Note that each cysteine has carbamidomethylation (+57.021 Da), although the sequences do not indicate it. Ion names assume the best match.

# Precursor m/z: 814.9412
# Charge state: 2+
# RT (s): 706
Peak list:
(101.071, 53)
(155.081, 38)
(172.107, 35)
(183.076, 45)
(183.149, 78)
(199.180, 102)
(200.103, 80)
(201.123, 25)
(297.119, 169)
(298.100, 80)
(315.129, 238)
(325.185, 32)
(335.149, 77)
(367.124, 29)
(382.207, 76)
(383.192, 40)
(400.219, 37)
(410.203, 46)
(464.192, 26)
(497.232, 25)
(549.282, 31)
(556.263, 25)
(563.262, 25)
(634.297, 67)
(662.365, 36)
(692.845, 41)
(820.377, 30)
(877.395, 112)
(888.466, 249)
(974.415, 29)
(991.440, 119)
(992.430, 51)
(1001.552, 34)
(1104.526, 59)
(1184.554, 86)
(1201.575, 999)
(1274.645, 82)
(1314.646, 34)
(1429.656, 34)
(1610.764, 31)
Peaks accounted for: 549.282: y(5), 662.365: y(6) +L, 888.466: y(8) +PE, 1001.552: y(9) +L, 1274.645: y(12) +GSE, 692.845: y(13)-H2O 2+, 199.180: a(2), 101.071: Q immonium
Proposed peptide: LIQGSELPELTDSVK
Confidence: 0.90
Other possibilities: none close
Modified residues: none
Molecular formula: C71H121N17O26
Mass error: +0.6 ppm
Share of listed intensity explained: 18%
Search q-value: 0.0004
Measured neutral mass: 1627.868 Da
Order taken from the database: L1-Q3, G4-E6, P8-E9, T11-K15
Another precursor seems to contribute: QADIPINGWAVECR [z=2] - 200.103: b(2), 315.129: b(3), 335.149: y(2), 464.192: y(3), 563.262: y(4), 634.297: y(5), 820.377: y(6), 877.395: y(7), 991.440: y(8), 1104.526: y(9), 1201.575: y(10)

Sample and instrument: The digest was prepared with trypsin. The experiment used Orbitrap Fusion Lumos as its mass spectrometer.